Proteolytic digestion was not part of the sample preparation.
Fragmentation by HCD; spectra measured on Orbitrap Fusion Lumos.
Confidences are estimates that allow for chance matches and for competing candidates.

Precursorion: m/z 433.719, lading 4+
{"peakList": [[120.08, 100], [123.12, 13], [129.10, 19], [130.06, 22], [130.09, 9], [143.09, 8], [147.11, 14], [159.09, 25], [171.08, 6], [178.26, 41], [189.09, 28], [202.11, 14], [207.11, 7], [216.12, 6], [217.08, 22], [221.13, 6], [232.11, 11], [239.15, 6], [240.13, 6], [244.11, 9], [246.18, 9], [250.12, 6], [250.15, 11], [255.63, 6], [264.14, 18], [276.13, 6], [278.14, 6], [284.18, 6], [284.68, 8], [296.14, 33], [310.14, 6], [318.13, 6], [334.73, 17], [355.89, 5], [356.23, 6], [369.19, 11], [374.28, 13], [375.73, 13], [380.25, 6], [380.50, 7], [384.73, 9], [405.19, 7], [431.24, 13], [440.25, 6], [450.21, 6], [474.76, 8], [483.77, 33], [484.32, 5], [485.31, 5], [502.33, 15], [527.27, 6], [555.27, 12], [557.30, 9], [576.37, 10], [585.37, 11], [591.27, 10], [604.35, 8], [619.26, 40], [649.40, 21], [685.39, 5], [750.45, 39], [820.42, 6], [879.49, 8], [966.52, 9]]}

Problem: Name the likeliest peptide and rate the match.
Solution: M[Oxidation]REWFSETFQKVK
Probability correct: 98%
Competing matches: n/a

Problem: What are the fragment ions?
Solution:
- y1, 147.11
- y2, 246.18
- y3, 374.28
- y4, 502.33
- y5, 649.40
- y6, 750.45
- y6(2+), 375.73
- y7, 879.49
- y7(2+), 440.25
- y8, 966.52
- y8(2+), 483.77
- y9(2+), 557.30
- b4, 619.26
- b4(2+), 310.14
- y1-H2O, 129.10
- y1-NH3, 130.09
- y4-H2O, 484.32
- y4-NH3, 485.31
- y7-H2O(2+), 431.24
- y8-H2O(2+), 474.76
- b3-CH4SO, 369.19
- b4-CH4SO, 555.27
- a3, 405.19
- a4, 591.27
- int(SE-CO), 189.09
- int(SE), 217.08
- int(FQ), 276.13
- int(SET), 318.13
- int(QKV), 356.23
- immonium F, 120.08
- immonium W, 159.09